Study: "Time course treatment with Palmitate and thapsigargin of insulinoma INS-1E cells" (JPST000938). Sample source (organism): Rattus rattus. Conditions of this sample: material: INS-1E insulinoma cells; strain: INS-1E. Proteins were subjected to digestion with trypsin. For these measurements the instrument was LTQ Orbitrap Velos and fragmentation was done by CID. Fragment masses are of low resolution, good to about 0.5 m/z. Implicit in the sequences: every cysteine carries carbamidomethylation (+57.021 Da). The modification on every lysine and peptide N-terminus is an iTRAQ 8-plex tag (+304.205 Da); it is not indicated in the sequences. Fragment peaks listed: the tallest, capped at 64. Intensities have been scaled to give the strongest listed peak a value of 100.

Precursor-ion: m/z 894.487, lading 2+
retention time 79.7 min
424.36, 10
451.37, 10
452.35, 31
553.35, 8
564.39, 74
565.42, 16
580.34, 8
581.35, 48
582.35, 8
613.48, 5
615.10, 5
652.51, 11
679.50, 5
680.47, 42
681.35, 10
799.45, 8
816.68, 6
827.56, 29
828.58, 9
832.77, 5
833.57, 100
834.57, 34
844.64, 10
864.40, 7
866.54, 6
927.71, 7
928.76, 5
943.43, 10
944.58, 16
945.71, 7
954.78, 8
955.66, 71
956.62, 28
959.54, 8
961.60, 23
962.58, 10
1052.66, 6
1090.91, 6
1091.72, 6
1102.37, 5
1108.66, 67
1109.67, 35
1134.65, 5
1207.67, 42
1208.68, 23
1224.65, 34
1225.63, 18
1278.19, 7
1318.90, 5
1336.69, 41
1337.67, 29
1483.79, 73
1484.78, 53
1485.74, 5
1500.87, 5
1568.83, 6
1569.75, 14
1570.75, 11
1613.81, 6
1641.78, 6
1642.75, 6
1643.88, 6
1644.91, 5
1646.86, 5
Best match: FEVFQPGDYIIR
Probability correct: 0.98
Mods: only the fixed ones
Elemental formula: C78[13C]7H126N19[15N]O22
Share of listed intensity explained: 82%
Bonds covered: 10 of 11
Observed mass: 1786.959 Da
Residues the ladder does not order: Y9-I10
Peak identities: 833.57 [y7+], 564.39 [y4+], 1483.79 [b10-NH3+], 955.66 [b5+], 1108.66 [y9+], 1484.78 [b10-NH3+ isotope], 581.35 [b2+], 680.47 [b3+], 1207.67 [y10+], 1336.69 [y11+], 1224.65 [b8+], 834.57 [y7+ isotope], 452.35 [b1+], 1337.67 [y11+ isotope], 827.56 [b4+], 956.62 [b5+ isotope], 1208.68 [y10+ isotope], 961.60 [y8+], 1225.63 [b8+ isotope], 944.58 [y8-NH3+], 565.42 [y4+ isotope], 652.51 [a3+], 424.36 [a1+], 962.58 [y8+ isotope], 681.35 [b3+ isotope], 828.58 [b4+ isotope], 553.35 [a2+], 799.45 [a4+], 582.35 [b2+ isotope], 927.71 [a5+], 945.71 [y8-NH3+ isotope], 1052.66 [b6+], 1613.81 [b11+], 679.50 [y5+], 1500.87 [b10+]